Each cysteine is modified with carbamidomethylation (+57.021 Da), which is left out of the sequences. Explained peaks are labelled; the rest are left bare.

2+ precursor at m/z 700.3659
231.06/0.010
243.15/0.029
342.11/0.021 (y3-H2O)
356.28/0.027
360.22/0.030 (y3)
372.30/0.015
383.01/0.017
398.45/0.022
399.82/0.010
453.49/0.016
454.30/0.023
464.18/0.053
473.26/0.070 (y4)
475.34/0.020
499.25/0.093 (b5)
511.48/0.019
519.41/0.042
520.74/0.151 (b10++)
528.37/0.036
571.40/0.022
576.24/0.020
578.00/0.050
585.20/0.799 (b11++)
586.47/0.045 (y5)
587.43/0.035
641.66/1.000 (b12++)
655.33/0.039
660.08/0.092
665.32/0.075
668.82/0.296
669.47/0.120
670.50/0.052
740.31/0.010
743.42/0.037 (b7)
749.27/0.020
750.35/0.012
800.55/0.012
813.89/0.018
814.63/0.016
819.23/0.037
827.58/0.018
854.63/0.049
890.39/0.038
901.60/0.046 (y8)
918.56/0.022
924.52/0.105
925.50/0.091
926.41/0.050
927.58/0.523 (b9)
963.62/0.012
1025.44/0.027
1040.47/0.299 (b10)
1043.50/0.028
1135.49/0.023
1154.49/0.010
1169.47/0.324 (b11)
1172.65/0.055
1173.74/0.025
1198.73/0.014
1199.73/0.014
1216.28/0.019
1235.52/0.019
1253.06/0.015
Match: [Acetyl]-RGDGAPM[Oxidation]AIIELV
Conf.: medium
Precursor neutral mass: 1398.717 Da

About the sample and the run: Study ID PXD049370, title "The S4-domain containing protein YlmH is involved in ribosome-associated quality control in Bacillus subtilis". Species: Bacillus subtilis subsp. subtilis str. 168. Experimental condition: strain: 168; material: cells; medium: LB; extract: anti-FLAG affinity pull-down, in-gel tryptic digest. Enzymatic digestion was performed using trypsin. Data acquired on Q Exactive Plus. Fragment tolerance: 0.5 m/z.